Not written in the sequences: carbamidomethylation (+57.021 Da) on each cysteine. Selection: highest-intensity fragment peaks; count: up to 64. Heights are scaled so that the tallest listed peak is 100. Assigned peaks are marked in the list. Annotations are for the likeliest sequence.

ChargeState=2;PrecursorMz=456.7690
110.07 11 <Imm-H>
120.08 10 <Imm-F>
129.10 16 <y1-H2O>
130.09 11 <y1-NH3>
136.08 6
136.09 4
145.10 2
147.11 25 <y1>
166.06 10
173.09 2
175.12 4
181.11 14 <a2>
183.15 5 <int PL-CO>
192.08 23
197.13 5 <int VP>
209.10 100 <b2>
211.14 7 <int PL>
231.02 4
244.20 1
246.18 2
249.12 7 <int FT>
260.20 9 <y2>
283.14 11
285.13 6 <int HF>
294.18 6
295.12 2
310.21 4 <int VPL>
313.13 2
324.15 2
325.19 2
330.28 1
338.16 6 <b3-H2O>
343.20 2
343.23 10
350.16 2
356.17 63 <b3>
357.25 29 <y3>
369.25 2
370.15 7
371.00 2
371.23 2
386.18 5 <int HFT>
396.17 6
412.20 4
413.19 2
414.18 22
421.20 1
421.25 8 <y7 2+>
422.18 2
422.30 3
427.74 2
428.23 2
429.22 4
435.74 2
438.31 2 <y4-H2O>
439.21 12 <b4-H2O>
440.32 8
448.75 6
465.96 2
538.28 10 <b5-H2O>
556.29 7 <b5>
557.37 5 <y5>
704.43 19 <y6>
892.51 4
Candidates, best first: {"AHFTVPLK": "confident, 99%"}
Mods: none | Chemical formula: C44H69N11O10 | Error: +0.6 ppm | Matched intensity: 69% | Source protein: Transmembrane protein 223 (TMEM223, A0PJW6) | Protein positions: 145-152 | Taxon: Homo sapiens | Residues the ladder does not order: T4-V5

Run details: Sample from Homo sapiens. The experiment used HCD for fragmentation.